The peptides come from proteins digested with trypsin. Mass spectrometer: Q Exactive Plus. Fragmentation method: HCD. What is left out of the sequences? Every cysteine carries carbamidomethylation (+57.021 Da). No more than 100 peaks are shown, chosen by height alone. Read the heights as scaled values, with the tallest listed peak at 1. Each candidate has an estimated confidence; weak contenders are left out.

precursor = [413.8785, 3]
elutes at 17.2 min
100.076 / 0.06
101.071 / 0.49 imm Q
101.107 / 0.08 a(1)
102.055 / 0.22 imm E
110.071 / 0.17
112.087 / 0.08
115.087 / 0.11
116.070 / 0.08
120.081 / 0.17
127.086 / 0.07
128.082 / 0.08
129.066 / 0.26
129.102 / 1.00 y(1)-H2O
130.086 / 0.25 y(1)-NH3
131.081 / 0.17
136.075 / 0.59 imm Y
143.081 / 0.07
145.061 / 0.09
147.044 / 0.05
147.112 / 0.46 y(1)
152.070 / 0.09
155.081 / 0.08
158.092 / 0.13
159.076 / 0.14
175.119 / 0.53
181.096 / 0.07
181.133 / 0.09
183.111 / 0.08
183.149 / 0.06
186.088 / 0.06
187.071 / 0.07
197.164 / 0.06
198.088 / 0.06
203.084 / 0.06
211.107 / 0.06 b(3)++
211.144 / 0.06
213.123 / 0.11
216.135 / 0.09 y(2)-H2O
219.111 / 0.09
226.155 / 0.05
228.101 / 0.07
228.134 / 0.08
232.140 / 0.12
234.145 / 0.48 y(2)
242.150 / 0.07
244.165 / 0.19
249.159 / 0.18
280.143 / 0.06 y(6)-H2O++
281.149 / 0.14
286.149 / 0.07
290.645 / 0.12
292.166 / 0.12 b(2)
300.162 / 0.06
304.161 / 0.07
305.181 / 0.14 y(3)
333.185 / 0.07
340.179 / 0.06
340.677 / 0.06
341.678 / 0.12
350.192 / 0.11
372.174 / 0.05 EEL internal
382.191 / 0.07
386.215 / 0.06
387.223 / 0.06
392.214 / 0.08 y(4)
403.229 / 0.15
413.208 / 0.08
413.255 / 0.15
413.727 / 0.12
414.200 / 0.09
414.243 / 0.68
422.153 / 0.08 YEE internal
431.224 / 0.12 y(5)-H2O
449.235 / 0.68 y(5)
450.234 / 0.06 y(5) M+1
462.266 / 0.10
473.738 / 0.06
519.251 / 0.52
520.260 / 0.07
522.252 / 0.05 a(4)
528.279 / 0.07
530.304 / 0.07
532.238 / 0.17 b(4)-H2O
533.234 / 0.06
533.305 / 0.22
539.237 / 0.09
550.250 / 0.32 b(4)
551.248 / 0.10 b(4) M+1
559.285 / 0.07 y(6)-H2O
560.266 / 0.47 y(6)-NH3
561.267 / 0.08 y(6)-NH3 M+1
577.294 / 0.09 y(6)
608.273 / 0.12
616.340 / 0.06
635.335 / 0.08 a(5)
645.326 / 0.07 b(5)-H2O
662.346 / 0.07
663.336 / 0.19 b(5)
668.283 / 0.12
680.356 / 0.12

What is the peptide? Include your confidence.
KYEELQGSASK
Match confidence: 99%
Also possible: -

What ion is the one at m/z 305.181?
The peak at m/z 305.181 is y(3): the last 3 residues (ASK), charge 1+.

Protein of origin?
Uncharacterized protein (AXG93_3960s1220, A0A176VIT5), residues 319 to 329 (shared; other genes: 1).